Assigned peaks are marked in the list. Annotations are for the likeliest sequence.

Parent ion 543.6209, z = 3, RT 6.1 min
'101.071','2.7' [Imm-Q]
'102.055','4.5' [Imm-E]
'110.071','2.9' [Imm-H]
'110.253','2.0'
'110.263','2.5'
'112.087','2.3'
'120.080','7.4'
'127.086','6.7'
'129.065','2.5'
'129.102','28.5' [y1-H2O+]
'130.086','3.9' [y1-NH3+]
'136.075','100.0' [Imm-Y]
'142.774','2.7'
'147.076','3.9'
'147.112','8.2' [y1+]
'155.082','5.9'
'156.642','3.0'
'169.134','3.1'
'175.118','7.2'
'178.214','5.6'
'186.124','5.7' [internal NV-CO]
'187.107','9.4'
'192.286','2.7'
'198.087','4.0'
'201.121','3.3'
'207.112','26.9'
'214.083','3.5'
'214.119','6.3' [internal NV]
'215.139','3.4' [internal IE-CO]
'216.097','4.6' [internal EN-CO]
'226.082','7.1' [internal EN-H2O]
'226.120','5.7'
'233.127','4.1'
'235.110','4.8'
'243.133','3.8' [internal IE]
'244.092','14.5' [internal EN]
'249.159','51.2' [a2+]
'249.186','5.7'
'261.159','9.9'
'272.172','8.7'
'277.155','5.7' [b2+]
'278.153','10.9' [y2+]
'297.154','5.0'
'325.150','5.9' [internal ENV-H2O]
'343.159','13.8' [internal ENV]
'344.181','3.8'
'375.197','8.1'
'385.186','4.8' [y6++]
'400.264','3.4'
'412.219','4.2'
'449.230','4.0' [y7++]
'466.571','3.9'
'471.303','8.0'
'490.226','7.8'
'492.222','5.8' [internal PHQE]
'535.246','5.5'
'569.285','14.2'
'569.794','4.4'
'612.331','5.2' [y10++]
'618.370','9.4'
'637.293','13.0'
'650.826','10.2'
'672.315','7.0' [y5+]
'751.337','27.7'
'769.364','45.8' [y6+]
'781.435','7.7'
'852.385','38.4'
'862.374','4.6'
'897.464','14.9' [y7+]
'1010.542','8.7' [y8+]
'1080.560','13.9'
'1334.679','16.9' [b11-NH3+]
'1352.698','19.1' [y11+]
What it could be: {"YIENVLKPHQEMK": 0.99}
Calculated monoisotopic mass: 1627.8392 Da
Mass error: +1.0 ppm
Explained intensity: 55%
Bond coverage: 8 of 12
Precursor neutral mass: 1627.841 Da

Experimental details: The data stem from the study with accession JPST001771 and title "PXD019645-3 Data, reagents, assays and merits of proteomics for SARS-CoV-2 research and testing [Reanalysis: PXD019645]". Recorded for this sample: material: cells. Proteolysis was carried out with trypsin. Data were collected on Orbitrap Fusion Lumos.